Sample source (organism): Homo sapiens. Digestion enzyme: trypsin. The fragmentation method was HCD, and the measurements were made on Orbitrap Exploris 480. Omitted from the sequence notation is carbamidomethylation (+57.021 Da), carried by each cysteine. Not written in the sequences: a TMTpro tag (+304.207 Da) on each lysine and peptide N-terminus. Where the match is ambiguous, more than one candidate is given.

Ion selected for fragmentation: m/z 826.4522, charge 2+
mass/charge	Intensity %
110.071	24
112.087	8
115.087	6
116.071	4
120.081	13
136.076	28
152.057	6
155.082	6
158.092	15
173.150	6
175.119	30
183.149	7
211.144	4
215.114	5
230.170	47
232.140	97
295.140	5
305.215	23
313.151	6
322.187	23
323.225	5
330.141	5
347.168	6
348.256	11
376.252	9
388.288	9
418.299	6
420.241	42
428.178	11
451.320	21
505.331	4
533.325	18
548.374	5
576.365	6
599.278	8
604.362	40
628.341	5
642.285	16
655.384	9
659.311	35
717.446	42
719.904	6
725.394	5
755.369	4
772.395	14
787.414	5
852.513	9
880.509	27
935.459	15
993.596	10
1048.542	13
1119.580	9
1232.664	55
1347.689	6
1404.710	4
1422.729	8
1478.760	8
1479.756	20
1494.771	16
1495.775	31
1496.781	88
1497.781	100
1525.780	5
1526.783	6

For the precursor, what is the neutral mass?
1650.890 Da, which is the difference m/z − 1.00728 multiplied by 2.

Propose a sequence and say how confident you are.
DLALYLPSQDGR
P(correct): 0.99

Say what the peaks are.
mz,ion
175.119,y1
232.140,y2
347.168,y3
659.311,y6
772.395,y7
935.459,y8
1048.542,y9
1119.580,y10
1232.664,y11
420.241,b1
533.325,b2
604.362,b3
717.446,b4
880.509,b5
993.596,b6
158.092,y1-NH3
215.114,y2-NH3
330.141,y3-NH3
642.285,y6-NH3
755.369,y7-NH3
505.331,a2
576.365,a3
852.513,a5
183.149,internal LP-CO
211.144,internal LP
295.140,internal PSQ-H2O
313.151,internal PSQ
428.178,internal PSQD
112.087,imm R-NH3
136.076,imm Y
305.215,intact tag

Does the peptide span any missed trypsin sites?
No, none.

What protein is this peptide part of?
Sacsin (SACS, Q9NZJ4), residues 3904 to 3915.